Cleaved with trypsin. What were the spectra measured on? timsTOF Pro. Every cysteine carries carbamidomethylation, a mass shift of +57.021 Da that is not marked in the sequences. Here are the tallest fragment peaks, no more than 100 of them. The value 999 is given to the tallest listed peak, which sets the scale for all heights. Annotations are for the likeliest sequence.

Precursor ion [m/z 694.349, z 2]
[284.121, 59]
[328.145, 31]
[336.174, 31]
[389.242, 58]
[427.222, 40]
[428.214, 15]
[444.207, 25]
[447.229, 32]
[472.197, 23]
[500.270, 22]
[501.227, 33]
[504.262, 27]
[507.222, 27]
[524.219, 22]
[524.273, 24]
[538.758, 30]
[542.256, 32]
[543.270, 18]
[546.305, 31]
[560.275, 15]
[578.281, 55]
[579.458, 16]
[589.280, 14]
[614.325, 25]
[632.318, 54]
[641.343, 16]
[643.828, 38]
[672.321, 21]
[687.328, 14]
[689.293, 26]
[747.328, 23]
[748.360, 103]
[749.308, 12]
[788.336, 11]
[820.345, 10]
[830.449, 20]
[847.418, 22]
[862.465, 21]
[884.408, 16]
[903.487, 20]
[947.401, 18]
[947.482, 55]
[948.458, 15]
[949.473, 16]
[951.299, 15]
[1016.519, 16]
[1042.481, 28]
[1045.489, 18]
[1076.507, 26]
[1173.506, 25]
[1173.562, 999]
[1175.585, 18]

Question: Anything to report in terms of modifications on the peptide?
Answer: No, none.

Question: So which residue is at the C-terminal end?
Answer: K, that is, lysine.

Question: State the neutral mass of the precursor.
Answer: 1386.683 Da, calculated as (m/z − 1.00728) × 2.

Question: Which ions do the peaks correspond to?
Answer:
- 389.242: y3 +LEK
- 504.262: y4 +D
- 632.318: y5 +Q
- 947.482: y8 +TVD
- 1076.507: y9 +E
- 538.758: y9++
- 1173.562: y10 +P
- 643.828: y11++ +L
- 641.343: b6
- 614.325: y5-H2O
- 578.281: y10-H2O++
- 524.273: b5-H2O
- 444.207: int TVDQ

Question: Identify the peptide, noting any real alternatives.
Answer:
#1 TLPETVDQDLEK 0.99

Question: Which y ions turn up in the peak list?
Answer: y3, y4, y5, y8, y9, y10 and y11.

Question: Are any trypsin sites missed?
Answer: No.

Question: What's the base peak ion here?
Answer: The peak at m/z 1173.562 is assigned to y10, which represents the last 10 residues (PETVDQDLEK), charge 1+.